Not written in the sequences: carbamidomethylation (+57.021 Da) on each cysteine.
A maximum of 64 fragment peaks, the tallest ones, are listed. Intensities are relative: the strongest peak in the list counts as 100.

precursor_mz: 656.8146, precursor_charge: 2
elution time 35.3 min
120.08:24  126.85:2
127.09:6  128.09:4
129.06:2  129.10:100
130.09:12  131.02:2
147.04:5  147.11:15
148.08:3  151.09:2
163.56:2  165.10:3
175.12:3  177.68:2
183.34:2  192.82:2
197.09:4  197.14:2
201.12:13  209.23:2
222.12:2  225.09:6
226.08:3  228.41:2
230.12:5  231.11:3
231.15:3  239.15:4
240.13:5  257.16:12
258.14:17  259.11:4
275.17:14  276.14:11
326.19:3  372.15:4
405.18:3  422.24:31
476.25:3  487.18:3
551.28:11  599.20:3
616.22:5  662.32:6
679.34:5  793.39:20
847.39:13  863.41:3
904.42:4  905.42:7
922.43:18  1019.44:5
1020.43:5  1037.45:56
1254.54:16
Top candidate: FKDENQEFQK [confident]
Formula: C58H85N15O20 | Precursor mass error: +3.9 ppm | Matched intensity: 71% | Source protein: Guanylate-binding protein 6 (GBP6, Q6ZN66) | Position in protein: 372-381 | Taxon: Homo sapiens | Stretches of unproven order: F1-K2
Interpreted peaks: 147.11 = y1, 275.17 = y2, 422.24 = y3, 551.28 = y4, 679.34 = y5, 793.39 = y6, 922.43 = y7, 1037.45 = y8, 129.10 = y1-H2O, 130.09 = y1-NH3, 257.16 = y2-H2O, 258.14 = y2-NH3, 662.32 = y5-NH3, 904.42 = y7-H2O, 1019.44 = y8-H2O, 1020.43 = b8-H2O, 276.14 = FQ internal, 372.15 = ENQ internal, 405.18 = QEF internal, 487.18 = DENQ internal, 120.08 = Imm-F

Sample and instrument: Organism(s): Homo sapiens. The technique used to fragment the peptides was HCD.